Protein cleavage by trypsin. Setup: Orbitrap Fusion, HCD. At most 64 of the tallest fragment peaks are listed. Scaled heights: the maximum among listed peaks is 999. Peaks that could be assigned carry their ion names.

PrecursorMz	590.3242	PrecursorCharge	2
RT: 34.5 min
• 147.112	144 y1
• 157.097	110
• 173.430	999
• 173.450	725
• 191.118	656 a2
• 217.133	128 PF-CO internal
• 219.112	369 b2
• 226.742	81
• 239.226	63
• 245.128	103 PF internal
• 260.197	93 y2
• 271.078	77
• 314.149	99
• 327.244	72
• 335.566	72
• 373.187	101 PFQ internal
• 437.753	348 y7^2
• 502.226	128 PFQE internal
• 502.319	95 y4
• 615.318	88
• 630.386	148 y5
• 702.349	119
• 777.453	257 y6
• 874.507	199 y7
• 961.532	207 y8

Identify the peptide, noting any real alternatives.
- AFSPFQELIK [near certain, 99%]

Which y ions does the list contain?
y1, y2, y4, y5, y6, y7 and y8.

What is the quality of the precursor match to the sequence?
Expected m/z 590.3241; deviation +0.2 ppm.

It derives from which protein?
CRISPR-associated Cas3 family helicase (CD630_29780, Q184G8), residues 61 to 70.

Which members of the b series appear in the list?
b2.